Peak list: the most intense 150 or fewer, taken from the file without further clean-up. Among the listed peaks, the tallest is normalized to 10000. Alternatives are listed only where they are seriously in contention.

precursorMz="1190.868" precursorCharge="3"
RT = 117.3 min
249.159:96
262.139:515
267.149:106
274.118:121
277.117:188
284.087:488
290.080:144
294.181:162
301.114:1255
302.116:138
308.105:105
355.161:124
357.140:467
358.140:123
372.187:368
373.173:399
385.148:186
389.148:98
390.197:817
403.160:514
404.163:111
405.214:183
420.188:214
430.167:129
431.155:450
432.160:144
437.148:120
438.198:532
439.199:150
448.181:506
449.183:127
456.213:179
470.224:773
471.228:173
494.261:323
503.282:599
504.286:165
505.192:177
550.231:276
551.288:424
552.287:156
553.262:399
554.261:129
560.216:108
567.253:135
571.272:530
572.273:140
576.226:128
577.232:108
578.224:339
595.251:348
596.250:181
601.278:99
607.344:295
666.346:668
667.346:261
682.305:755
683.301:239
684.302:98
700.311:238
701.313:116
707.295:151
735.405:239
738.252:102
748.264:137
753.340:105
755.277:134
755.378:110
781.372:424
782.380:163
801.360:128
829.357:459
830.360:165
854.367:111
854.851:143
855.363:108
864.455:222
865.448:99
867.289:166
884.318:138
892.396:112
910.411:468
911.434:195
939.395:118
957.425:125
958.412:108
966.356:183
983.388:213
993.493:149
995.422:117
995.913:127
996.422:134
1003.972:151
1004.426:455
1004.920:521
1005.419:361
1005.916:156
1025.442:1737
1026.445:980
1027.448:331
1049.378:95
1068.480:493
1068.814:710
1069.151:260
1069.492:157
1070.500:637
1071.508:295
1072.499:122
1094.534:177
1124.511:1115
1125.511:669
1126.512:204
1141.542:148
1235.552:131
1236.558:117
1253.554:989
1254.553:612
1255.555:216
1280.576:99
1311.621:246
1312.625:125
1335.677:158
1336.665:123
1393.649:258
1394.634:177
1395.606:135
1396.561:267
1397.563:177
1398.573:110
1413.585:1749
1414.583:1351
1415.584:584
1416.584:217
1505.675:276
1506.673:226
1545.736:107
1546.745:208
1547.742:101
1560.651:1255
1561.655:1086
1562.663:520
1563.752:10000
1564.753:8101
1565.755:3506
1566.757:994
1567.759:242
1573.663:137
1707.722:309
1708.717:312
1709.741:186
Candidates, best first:
- [+42.0106]-EVSWISWFC[+57.0215]GLRGNEFFC[+57.0215]EVDEDYIQDK | 90%
Modifications: acetylation on the N-terminus, carbamidomethylation on C9 and carbamidomethylation on C18 | Explained intensity: 71% | Protein match: Casein kinase II subunit beta (CSNK2B, P67870) | Species: Homo sapiens | Order not shown by the fragments: E1-R12, G13-E15, D27-K28
Explained peaks:
- y2, 262.139
- SW internal, 274.118
- EF internal, 277.117
- C[+57.0215]E internal, 290.080
- GNE internal, 301.114
- GNE internal+i, 302.116
- FC[+57.0215] internal, 308.105
- y3-H2O, 372.187
- y3-NH3, 373.173
- C[+57.0215]EV internal, 389.148
- y3, 390.197
- YIQ internal, 405.214
- FC[+57.0215]E internal, 437.148
- GNEF internal, 448.181
- GNEF internal+i, 449.183
- y4, 503.282
- y4+i, 504.286
- y5, 666.346
- y5+i, 667.346
- y11²⁺, 707.295
- y6, 781.372
- y6+i, 782.380
- y13²⁺, 854.367
- y7, 910.411
- y16-H2O²⁺, 995.422
- y16²⁺, 1004.426
- y16²⁺+i, 1004.920
- y16²⁺+2i, 1005.419
- y16²⁺+3i, 1005.916
- y8, 1025.442
- y8+i, 1026.445
- y8+2i, 1027.448
- b17-H2O²⁺, 1070.500
- y9, 1124.511
- y9+i, 1125.511
- y9+2i, 1126.512
- y10-H2O, 1235.552
- y10-H2O+i, 1236.558
- y10, 1253.554
- y10+i, 1254.553
- y10+2i, 1255.555
- b22²⁺, 1395.606
- y11-NH3, 1396.561
- y11-NH3+i, 1397.563
- y11-NH3+2i, 1398.573
- y11, 1413.585
- y11+i, 1414.583
- y11+2i, 1415.584
- y11+3i, 1416.584
- b12-H2O, 1545.736
- y12, 1560.651
- y12+i, 1561.655
- y12+2i, 1562.663
- b12, 1563.752
- b12+i, 1564.753
- b12+2i, 1565.755
- b12+3i, 1566.757
- y13, 1707.722
- y13+i, 1708.717

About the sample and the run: The sample analysed here came from Homo sapiens. Recorded for this sample: strain: LoVo. Precursor fragmentation: HCD.